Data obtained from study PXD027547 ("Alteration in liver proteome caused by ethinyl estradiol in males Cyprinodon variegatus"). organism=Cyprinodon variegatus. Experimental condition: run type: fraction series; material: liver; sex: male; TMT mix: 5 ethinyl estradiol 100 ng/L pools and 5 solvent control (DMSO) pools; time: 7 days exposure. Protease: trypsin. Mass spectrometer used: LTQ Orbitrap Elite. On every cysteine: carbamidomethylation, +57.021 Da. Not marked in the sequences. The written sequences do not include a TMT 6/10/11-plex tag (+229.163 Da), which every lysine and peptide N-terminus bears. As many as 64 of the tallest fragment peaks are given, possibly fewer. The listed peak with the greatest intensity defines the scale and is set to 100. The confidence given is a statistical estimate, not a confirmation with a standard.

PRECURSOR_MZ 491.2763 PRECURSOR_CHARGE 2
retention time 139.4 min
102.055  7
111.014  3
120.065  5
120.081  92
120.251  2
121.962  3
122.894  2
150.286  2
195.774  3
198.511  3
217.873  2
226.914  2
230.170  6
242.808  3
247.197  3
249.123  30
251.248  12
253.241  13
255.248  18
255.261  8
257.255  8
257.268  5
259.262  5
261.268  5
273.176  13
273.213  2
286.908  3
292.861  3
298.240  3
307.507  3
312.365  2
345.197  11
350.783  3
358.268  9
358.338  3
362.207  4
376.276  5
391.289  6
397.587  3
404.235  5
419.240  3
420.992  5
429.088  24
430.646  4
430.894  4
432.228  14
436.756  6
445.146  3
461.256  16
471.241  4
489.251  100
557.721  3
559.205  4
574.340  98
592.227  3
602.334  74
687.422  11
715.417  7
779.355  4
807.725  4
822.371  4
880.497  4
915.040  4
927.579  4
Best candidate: DSGLIFT
Estimated confidence: 0.98
Lower-ranked matches: n/a
PTMs: only the fixed ones
Theoretical neutral mass: 980.5382 Da
Error: -0.1 ppm
Explained intensity: 67%
Cleavages seen: 6 of 6
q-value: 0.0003
Neutral mass: 980.538 Da
Order not fixed by the main ion series: none
Ion assignments:
102.055,y1-H2O
120.065,y1
120.081,imm. F
230.170,cleaved tag
249.123,y2-H2O
345.197,b1
362.207,y3-H2O
404.235,a2
432.228,b2
461.256,a3
471.241,b3-H2O
489.251,b3
574.340,a4
602.334,b4
687.422,a5
715.417,b5